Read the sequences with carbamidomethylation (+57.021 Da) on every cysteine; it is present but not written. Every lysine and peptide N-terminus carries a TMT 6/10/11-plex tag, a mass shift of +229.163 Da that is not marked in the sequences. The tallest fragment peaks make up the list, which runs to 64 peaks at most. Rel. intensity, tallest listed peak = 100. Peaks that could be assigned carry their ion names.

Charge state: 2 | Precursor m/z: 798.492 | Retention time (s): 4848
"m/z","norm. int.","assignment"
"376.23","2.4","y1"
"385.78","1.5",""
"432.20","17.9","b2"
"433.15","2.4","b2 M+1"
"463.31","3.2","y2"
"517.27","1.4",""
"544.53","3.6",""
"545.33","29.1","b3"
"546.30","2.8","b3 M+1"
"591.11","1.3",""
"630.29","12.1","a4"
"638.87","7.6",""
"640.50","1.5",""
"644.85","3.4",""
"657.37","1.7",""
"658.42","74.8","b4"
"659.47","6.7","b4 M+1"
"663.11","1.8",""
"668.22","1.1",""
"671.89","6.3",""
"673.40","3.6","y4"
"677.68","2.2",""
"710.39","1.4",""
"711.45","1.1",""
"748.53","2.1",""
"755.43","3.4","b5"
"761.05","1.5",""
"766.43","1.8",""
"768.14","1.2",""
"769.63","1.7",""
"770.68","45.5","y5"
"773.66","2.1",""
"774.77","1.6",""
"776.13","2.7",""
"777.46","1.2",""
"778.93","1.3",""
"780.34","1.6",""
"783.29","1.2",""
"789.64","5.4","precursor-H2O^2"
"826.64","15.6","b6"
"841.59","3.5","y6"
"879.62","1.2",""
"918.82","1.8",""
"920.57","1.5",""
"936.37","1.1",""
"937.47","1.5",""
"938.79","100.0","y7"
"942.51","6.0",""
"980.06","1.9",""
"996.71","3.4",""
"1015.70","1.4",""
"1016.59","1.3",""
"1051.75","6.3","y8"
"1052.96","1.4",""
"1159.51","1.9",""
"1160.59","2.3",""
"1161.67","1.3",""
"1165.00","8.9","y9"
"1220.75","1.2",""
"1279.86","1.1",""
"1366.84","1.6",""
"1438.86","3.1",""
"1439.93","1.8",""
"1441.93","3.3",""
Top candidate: SDLIPAPPLSK - very high
Modifications: only the fixed ones
Formula: C68[13C]8H128N14[15N]2O20
Backbone bonds with an ion: 8 of 10
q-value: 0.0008
From protein: Neutrophil gelatinase-associated lipocalin (LCN2, P80188)
Neutral mass: 1594.969 Da
Termini: one end was not made by the enzyme
Residues the ladder does not order: S1-D2, P8-L9

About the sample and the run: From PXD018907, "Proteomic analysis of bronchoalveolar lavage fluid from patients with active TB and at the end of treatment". The sample derives from Homo sapiens. Conditions of this sample: material: bronchoalveolar lavage fluid supernatant; mixed groups: active TB pretreatment and end of treatment in one TMT set; extract: albumin and IgG depleted, C18 StageTip fractionated peptides; fraction: fraction 6. Protease for the digest: trypsin. The fragmentation method was CID, and the measurements were made on Orbitrap Fusion Lumos. Fragments were measured at unit resolution, so match them within 0.5 m/z.